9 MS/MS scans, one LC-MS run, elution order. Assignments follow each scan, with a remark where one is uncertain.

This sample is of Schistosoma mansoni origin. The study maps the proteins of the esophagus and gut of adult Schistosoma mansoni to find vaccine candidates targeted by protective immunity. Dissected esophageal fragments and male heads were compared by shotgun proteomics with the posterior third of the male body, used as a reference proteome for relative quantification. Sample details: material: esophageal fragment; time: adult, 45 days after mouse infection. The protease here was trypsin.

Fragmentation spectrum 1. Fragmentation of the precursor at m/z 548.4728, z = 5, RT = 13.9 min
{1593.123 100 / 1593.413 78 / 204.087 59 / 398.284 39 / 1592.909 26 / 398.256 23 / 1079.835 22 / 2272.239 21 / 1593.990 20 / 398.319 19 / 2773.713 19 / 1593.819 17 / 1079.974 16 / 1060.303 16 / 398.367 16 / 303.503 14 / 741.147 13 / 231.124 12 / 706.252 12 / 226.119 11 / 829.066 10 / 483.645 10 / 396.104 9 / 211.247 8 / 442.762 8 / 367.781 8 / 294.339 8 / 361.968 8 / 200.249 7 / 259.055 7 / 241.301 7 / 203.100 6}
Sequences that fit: unknown
Measured neutral mass: 2737.328 Da

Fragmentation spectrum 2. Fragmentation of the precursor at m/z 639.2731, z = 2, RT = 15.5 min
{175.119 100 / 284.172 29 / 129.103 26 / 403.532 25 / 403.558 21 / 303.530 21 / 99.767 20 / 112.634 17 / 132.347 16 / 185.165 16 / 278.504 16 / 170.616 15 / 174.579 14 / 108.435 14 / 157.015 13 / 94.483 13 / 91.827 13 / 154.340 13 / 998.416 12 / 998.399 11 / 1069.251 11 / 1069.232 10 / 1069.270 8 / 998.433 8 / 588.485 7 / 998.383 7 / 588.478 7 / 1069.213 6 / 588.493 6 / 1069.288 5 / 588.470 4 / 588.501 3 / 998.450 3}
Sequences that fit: no peptide assigned
Measured neutral mass: 1276.532 Da

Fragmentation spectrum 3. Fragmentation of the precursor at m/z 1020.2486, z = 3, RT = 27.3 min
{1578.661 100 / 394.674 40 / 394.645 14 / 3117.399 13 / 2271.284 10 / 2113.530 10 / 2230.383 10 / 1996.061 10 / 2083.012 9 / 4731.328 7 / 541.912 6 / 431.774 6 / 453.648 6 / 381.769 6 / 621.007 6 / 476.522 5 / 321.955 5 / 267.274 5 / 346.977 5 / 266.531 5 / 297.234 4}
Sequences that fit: no peptide assigned
Measured neutral mass: 3057.724 Da

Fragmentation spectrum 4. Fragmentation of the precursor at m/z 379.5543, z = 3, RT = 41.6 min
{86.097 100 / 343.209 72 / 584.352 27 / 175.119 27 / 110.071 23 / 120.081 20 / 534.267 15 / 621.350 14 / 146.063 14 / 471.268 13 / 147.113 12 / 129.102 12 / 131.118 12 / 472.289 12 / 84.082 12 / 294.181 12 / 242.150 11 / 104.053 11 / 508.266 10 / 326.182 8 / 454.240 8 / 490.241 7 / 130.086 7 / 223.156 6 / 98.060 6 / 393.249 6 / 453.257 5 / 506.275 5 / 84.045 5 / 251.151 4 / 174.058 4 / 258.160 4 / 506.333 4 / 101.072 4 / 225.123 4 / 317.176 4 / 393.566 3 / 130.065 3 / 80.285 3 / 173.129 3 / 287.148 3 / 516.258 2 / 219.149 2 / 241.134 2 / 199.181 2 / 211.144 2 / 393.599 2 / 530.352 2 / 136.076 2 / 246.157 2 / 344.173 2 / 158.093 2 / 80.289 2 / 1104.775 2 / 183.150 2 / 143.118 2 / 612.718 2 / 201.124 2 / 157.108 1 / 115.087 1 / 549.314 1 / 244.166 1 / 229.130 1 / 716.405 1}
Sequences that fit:
1. FRETPLVFK	95%
Error: +1.8 ppm; Cleavages seen: 5 of 8; Measured neutral mass: 1135.641 Da
Annotated peaks:
84.045 imm E-H2O
84.082 imm K-NH3
86.097 imm L/I
120.081 imm F
129.102 y1-H2O
130.086 y1-NH3
147.113 y1
287.148 b2-NH3
294.181 y2
393.249 y3
506.275 a4
506.333 y4
516.258 b4-H2O
534.267 b4

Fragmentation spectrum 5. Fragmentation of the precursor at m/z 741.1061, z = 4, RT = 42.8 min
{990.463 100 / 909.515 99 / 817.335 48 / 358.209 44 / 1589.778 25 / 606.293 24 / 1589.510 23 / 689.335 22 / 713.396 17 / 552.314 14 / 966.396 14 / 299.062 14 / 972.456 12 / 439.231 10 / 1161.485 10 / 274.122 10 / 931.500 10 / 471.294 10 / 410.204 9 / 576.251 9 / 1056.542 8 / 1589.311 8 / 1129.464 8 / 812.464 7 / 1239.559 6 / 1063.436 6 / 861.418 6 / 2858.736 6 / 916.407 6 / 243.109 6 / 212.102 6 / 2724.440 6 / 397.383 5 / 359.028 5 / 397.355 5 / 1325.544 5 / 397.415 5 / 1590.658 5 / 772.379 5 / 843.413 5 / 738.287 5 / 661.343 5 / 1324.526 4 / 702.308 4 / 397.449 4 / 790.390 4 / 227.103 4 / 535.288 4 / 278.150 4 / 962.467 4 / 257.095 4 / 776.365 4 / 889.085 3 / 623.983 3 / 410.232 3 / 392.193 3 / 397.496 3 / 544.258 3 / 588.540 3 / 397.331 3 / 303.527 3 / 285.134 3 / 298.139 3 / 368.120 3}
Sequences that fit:
1. VDHSHITAEPPTNYEDVM(+15.99)PVNQLPNK	90%
Error: -0.7 ppm; Cleavages seen: 12 of 25; Measured neutral mass: 2960.395 Da
Annotated peaks:
212.102 internal-PN
227.103 internal-EP
243.109 internal-NQ
298.139 internal-AEP
358.209 y3
410.204 internal-PPTN
439.231 internal-SHIT
471.294 y4
544.258 b10(2+)
552.314 internal-PVNQL
576.251 b5
661.343 a6
689.335 b6
702.308 internal-PPTNYE
713.396 y6
772.379 b7-H2O
790.390 b7
812.464 y7
843.413 b8-H2O
861.418 b8
909.515 y8
962.467 a9
972.456 b9-H2O
990.463 b9
1056.542 y9

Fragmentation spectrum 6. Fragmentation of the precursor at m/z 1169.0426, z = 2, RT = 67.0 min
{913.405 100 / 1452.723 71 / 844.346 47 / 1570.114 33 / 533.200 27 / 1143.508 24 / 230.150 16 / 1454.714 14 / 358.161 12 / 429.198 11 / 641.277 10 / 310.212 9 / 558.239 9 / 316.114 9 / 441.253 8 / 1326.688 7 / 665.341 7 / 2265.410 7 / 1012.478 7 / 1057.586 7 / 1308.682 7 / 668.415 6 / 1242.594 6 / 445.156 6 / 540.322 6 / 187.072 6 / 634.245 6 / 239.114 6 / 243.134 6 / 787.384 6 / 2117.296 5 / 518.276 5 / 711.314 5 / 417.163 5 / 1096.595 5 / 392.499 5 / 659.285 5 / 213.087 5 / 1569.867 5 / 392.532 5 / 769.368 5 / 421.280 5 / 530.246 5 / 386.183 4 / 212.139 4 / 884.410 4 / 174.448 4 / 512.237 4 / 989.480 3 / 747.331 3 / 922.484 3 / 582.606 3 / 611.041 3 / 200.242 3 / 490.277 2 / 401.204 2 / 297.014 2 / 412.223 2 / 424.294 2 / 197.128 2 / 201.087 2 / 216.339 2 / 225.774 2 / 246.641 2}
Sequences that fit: none found
Measured neutral mass: 2336.071 Da

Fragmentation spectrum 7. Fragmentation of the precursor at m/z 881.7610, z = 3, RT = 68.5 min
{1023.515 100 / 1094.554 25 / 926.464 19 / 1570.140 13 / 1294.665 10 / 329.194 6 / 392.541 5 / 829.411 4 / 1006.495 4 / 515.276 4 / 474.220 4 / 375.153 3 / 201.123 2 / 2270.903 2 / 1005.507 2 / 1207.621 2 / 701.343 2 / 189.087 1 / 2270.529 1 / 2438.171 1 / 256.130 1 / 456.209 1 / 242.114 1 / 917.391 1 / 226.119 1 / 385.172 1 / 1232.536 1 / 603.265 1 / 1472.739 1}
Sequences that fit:
1. STADVETSGSVESVSIAPPGAWWPGR	99%
Error: -0.0 ppm; Cleavages seen: 12 of 25; Measured neutral mass: 2642.261 Da
Annotated peaks:
189.087 b2
201.123 internal-SI
226.119 internal-PGA
242.114 b3-H2O
329.194 y3
375.153 b4
456.209 b5-H2O
474.220 b5
515.276 y4
603.265 b6
701.343 y5
829.411 y7
917.391 b10-H2O
926.464 y8
1006.495 y9-NH3
1023.515 y9
1094.554 y10
1232.536 b13-H2O
1294.665 y12
2438.171 y24-NH3

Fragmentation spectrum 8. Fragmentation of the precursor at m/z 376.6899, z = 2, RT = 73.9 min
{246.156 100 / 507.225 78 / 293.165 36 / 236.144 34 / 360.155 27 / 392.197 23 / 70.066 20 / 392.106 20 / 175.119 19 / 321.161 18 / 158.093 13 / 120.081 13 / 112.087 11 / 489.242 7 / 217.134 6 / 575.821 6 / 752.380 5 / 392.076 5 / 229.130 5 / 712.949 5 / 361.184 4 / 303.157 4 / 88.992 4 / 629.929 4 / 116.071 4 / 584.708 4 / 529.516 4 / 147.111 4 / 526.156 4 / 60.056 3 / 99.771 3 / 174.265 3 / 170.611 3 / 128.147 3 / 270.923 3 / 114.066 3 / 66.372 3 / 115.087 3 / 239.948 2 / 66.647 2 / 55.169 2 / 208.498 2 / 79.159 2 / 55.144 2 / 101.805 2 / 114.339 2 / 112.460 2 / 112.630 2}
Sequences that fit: no confident match
Measured neutral mass: 751.365 Da

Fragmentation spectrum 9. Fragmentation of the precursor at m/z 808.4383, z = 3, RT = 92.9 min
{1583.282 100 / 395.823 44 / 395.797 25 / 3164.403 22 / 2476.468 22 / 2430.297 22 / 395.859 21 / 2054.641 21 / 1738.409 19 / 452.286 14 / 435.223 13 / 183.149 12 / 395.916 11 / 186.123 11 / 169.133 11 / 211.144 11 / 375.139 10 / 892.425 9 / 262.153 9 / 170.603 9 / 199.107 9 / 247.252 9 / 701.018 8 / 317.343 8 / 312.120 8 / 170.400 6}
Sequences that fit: unidentified
Measured neutral mass: 2422.293 Da